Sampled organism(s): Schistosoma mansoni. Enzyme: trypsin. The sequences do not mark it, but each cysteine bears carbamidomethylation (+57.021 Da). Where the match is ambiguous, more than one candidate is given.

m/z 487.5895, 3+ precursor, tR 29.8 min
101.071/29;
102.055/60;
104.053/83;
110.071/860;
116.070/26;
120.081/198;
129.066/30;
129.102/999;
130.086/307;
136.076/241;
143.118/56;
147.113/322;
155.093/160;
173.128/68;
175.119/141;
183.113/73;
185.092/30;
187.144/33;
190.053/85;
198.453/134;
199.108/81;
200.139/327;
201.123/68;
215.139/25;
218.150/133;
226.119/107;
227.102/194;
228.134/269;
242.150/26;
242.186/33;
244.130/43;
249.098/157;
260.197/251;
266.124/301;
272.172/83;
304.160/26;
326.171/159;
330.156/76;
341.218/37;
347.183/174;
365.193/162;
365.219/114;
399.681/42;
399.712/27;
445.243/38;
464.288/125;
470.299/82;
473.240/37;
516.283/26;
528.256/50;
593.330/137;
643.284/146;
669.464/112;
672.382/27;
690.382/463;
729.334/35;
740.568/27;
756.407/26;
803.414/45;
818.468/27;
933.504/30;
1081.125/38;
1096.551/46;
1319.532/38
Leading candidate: HQVYDKPEVFAK
Chance of being right: 99%
PTMs: none | Formula: C68H101N17O19 | Calculated mass: 1459.7460 Da | Protein match: TGc domain-containing protein (A0A5K4F480) | Position in protein: 29-40 | Neutral mass: 1459.747 Da
Ion assignments:
101.071/29 "Imm-Q";
102.055/60 "Imm-E";
104.053/83 "n/a";
110.071/860 "Imm-H";
116.070/26 "n/a";
120.081/198 "Imm-F";
129.066/30 "n/a";
129.102/999 "y1-H2O";
130.086/307 "y1-NH3";
136.076/241 "Imm-Y";
143.118/56 "n/a";
147.113/322 "y1";
155.093/160 "n/a";
173.128/68 "n/a";
175.119/141 "n/a";
183.113/73 "y3^2+";
185.092/30 "n/a";
187.144/33 "n/a";
190.053/85 "n/a";
198.453/134 "n/a";
199.108/81 "internal PE-CO";
200.139/327 "y2-H2O";
201.123/68 "y2-NH3";
215.139/25 "n/a";
218.150/133 "y2";
226.119/107 "n/a";
227.102/194 "internal PE";
228.134/269 "internal QV";
242.150/26 "n/a";
242.186/33 "n/a";
244.130/43 "internal DK";
249.098/157 "b2-NH3";
260.197/251 "n/a";
266.124/301 "b2";
272.172/83 "n/a";
304.160/26 "n/a";
326.171/159 "internal PEV";
330.156/76 "n/a";
341.218/37 "n/a";
347.183/174 "b3-H2O";
365.193/162 "b3";
365.219/114 "y3";
399.681/42 "n/a";
399.712/27 "n/a";
445.243/38 "n/a";
464.288/125 "y4";
470.299/82 "n/a";
473.240/37 "internal PEVF";
516.283/26 "n/a";
528.256/50 "b4";
593.330/137 "y5";
643.284/146 "b5";
669.464/112 "n/a";
672.382/27 "n/a";
690.382/463 "y6";
729.334/35 "n/a";
740.568/27 "n/a";
756.407/26 "n/a";
803.414/45 "n/a";
818.468/27 "n/a";
933.504/30 "y8";
1081.125/38 "n/a";
1096.551/46 "b9";
1319.532/38 "n/a"